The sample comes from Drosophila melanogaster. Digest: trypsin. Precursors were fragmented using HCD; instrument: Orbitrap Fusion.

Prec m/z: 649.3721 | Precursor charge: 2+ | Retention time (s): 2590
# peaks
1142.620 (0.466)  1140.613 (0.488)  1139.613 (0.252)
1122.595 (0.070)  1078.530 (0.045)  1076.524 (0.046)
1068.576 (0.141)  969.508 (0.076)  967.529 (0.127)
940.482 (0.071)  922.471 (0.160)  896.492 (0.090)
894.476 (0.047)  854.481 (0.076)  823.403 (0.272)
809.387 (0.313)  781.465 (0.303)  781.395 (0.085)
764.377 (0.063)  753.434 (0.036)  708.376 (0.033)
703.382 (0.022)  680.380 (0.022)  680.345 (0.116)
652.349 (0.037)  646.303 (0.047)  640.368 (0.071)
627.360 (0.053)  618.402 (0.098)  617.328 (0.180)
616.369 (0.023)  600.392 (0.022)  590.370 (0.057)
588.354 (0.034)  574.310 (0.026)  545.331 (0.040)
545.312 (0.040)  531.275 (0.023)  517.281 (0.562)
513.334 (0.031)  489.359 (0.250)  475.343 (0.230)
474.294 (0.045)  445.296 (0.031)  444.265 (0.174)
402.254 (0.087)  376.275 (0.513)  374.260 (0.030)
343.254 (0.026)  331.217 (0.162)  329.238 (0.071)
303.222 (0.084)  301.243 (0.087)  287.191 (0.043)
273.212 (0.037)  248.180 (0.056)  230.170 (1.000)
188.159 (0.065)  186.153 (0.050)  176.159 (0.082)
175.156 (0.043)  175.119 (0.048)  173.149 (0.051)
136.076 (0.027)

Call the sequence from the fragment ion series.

Neutral mass 1296.730 Da (precursor m/z 649.3721, 2+).

Here is the y series, read from the C-terminus and starting from water plus a proton (19.018):
y1 376.275: +357.257 = K(+229.16)
y2 489.359: +113.084 = L/I
y3 618.402: +129.043 = E
y4 781.465: +163.063 = Y
y5 896.492: +115.027 = D
y6 967.529: +71.037 = A
Mass difference, last y ion to MH+: 330.21 = T with the terminal +229.16

For the b series, read from the N-terminus and start from a proton (1.007):
b1 331.217: +330.210 = T with the terminal +229.16
b2 402.254: +71.037 = A
b3 517.281: +115.027 = D
b4 680.345: +163.064 = Y
b5 809.387: +129.042 = E
b6 922.471: +113.084 = L/I
What is left from the last b ion to MH+ less water: 357.26 = K(+229.16)

The peptide in the match is [TMT6plex]-TADYELK[TMT6plex], at 1296.733 Da by calculation. Telling L from I takes more than these masses.

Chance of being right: 99%
Assigned peaks: 376.275 is y1; 489.359 is y2; 618.402 is y3; 781.465 is y4; 896.492 is y5; 967.529 is y6; 331.217 is b1; 402.254 is b2; 517.281 is b3; 680.345 is b4; 809.387 is b5; 922.471 is b6; 600.392 is y3-H2O; 303.222 is a1; 374.260 is a2; 652.349 is a4; 781.395 is a5; 894.476 is a6; 640.368 is precursor-H2O^2; 136.076 is imm Y; 230.170 is tag ion